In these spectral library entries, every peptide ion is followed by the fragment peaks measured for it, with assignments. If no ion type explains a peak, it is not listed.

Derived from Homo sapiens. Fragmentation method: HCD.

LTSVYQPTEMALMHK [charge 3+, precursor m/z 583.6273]
> 110.07	10 "imm. H"
> 129.10	12 "y1-H2O"
> 136.08	60 "imm. Y"
> 147.11	10 "y1"
> 159.11	20 "internal SV-CO"
> 181.10	28 "internal PT-H2O"
> 187.11	14 "internal SV"
> 187.14	49 "a2"
> 197.13	13 "b2-H2O"
> 199.11	5 "internal PT"
> 215.14	33 "b2"
> 270.14	9 "internal TSV-H2O"
> 288.16	5 "internal TSV"
> 292.13	53 "internal YQ"
> 350.17	8 "internal SVY"
> 383.23	5 "b4-H2O"
> 391.20	4 "internal VYQ"
> 415.21	12 "y3"
> 478.23	4 "internal SVYQ"
> 520.26	6 "y9-H2O++"
> 528.30	7 "y4"
> 529.26	24 "y9++"
> 599.33	15 "y5"
> 674.83	4 "y11++"
> 730.37	19 "y6"
> 859.41	15 "y7"
> 960.47	8 "y8"
> 1039.50	15 "y9-H2O"
> 1057.51	100 "y9"
> 1168.55	12 "y10-NH3"
> 1185.57	6 "y10"
> 1348.64	5 "y11"
Certainty: near certain